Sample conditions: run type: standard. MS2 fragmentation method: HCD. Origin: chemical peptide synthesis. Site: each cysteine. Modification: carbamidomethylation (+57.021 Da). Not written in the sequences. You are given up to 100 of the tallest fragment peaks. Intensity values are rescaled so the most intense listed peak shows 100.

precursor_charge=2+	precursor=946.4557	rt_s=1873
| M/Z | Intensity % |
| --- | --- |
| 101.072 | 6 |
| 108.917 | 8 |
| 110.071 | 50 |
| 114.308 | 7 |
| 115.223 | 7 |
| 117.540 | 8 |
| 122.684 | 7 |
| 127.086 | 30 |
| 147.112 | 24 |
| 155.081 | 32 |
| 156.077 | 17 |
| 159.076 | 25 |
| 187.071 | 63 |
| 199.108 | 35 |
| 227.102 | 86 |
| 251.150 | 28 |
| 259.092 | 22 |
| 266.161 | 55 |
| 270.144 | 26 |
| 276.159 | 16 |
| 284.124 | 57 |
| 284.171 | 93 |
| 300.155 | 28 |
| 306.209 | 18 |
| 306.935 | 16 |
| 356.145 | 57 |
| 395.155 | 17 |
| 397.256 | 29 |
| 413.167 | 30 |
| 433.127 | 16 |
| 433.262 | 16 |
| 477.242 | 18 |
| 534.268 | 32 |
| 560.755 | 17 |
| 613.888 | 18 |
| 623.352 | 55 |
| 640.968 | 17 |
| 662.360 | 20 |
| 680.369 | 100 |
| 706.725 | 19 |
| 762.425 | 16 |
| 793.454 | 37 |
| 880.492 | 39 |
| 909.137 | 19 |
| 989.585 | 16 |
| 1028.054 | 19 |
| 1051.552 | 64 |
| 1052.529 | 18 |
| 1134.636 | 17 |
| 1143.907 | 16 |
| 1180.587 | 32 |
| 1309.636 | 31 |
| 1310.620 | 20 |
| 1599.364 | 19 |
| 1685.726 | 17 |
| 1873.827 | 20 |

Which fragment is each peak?
147.112 [y1], 284.171 [y2], 397.256 [y3], 623.352 [y5], 680.369 [y6], 793.454 [y7], 880.492 [y8], 1051.552 [y10], 1180.587 [y11], 1309.636 [y12], 187.071 [b2], 300.155 [b3], 266.161 [y2-H2O], 662.360 [y6-H2O], 159.076 [a2], 127.086 [internal GP-CO], 155.081 [internal GP], 199.108 [internal PE-CO], 227.102 [internal PE], 251.150 [internal LH], 259.092 [internal EE], 284.124 [internal GPE], 356.145 [internal PEE], 413.167 [internal GPEE], 477.242 [internal PELH], 110.071 [H immonium]

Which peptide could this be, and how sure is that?
DALGPEEEGNSLGPELHK
Confidence: 99%
Not ruled out: none close